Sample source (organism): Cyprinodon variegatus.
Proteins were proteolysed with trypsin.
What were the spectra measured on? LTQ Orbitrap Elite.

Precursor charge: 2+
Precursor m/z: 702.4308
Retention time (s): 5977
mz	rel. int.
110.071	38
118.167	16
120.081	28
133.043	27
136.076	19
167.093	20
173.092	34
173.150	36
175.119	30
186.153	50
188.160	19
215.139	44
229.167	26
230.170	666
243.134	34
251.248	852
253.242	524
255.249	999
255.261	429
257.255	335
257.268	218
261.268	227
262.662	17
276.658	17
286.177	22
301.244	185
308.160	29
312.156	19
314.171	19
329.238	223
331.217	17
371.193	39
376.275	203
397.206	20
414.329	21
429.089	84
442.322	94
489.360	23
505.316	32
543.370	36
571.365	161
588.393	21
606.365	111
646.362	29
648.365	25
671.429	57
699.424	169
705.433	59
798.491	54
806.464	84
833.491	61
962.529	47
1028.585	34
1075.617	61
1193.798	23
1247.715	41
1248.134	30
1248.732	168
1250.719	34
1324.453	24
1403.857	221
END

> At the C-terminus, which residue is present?
K = lysine.

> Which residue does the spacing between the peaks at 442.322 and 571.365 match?
Gap 129.043: glutamine (Q) with deamidation, residue mass 129.043.

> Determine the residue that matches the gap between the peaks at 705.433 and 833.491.
Difference 128.058, in line with glutamine (Q) (residue mass 128.059).

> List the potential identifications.
[TMT6plex]-VLQ[Deamidated]QVTEK[TMT6plex], near certain

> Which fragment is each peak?
230.170 [tag ion], 301.244 [a1], 329.238 [b1], 371.193 [int. LQ[Deamidated]Q], 376.275 [y1], 414.329 [a2], 442.322 [b2], 505.316 [y2], 543.370 [a3], 571.365 [b3], 606.365 [y3], 671.429 [a4], 699.424 [b4], 705.433 [y4], 798.491 [b5], 833.491 [y5], 962.529 [y6], 1028.585 [b7], 1075.617 [y7], 1403.857 [parent]

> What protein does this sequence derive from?
Hydroxysteroid (11-beta) dehydrogenase 1-like a (A0A3Q2EB19), residues 69 to 76.

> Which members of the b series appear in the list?
b1, b2, b3, b4, b5 and b7.

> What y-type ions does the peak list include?
y1, y2, y3, y4, y5, y6 and y7.